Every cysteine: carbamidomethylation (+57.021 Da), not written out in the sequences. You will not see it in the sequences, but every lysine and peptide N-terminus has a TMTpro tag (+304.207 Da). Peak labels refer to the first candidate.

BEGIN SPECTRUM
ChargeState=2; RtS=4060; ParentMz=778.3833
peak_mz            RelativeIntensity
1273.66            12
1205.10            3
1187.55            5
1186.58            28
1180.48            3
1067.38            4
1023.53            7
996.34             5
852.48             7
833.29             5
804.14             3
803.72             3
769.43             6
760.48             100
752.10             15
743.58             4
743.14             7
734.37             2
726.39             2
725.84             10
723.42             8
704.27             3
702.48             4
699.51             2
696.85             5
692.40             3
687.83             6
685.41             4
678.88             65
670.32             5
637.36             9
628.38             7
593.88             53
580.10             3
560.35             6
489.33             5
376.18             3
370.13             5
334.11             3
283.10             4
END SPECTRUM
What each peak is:
m/z 283.10: y2
m/z 370.13: y3
m/z 376.18: b1
m/z 489.33: b2
m/z 560.35: b3
m/z 704.27: y6
m/z 723.42: b4
m/z 769.43: p-H2O++
m/z 833.29: y7
m/z 852.48: b5
m/z 996.34: y8
m/z 1023.53: b7
m/z 1067.38: y9
m/z 1180.48: y10
m/z 1186.58: b8
m/z 1187.55: b8 isotope
m/z 1273.66: b9
Candidate: AIAYEGNYSTY (near certain)
Formula: C65[13C]7H103N13[15N]2O23 | Bonds covered: 8 of 10 | From protein: Energy-dependent translational throttle protein EttA (ettA, A0A291Q8M3) | Specificity: one end was not made by the enzyme | Residues whose order the peaks leave open: G6-N7, T10-Y11

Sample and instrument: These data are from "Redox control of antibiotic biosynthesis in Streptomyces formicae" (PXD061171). Organism of origin: Streptomyces formicae. Conditions of this sample: material: whole-cell biomass; medium: SFM agar; time: 5 days growth. Enzyme used for proteolysis: trypsin. The instrument in this experiment was Orbitrap Eclipse; ions were fragmented by CID. Low-resolution MS/MS; allow 0.5 m/z on fragment masses.